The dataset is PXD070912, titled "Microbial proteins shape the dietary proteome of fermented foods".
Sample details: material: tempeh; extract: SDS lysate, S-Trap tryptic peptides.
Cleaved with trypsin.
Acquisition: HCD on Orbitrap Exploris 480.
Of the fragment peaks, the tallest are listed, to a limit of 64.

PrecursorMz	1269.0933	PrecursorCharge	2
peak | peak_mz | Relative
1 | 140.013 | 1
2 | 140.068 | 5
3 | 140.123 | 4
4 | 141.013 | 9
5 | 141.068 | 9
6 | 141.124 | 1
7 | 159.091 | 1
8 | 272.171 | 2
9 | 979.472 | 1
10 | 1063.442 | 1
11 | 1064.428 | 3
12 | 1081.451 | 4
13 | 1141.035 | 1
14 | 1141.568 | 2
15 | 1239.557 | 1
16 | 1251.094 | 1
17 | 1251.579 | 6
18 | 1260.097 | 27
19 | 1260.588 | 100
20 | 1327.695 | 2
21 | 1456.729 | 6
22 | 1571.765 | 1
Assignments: y(2) at 272.171, y(11) at 1327.695, y(12) at 1456.729, y(13) at 1571.765, y(16)++ at 979.472, y(19)++ at 1141.035, b(9) at 1081.451, b(9)-H2O at 1063.442, b(9)-NH3 at 1064.428, precursor-H2O++ at 1260.097, precursor-NH3++ at 1260.588
Putative peptide: QQHGEKEEDEGEQPRPFPFPR
Est. probability: 0.90
Mods: none
Calculated monoisotopic mass: 2536.1731 Da
Cleavages seen: 6 of 20